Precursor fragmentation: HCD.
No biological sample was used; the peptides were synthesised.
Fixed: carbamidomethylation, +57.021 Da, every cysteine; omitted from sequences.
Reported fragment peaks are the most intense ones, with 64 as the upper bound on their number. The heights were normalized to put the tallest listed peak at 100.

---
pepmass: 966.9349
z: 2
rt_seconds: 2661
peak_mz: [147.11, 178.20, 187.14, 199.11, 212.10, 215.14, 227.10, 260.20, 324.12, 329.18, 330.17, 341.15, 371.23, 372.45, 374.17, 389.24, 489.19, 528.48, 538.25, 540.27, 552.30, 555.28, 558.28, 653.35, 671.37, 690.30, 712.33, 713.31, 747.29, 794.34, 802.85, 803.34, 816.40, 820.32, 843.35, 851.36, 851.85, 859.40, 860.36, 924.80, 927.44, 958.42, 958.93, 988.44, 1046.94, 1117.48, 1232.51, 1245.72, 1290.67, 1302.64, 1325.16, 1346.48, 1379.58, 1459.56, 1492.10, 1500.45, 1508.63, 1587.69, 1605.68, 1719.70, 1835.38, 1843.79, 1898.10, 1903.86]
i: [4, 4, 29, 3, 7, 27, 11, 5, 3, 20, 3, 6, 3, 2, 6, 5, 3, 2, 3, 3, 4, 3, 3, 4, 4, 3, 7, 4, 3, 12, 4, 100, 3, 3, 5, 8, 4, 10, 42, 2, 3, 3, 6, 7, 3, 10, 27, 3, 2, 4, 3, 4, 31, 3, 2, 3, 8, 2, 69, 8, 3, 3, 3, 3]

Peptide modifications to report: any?
Nope.

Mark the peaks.
* 147.11 = y1
* 260.20 = y2
* 389.24 = y3
* 552.30 = y4
* 712.33 = y5
* 859.40 = y6
* 988.44 = y7
* 1117.48 = y8
* 802.85 = y12^2+
* 215.14 = b2
* 329.18 = b3
* 555.28 = b5
* 816.40 = b7
* 371.23 = y3-H2O
* 1587.69 = y12-NH3
* 794.34 = y12-NH3^2+
* 851.36 = y13-NH3^2+
* 538.25 = b5-NH3
* 187.14 = a2
* 958.42 = precursor-NH3^2+
* 341.15 = internal NPE
* 374.17 = internal PEF
* 958.93 = precursor-NH3^2+ iso1

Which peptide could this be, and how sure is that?
1. TLNPEFNEEFCYEIK [0.99]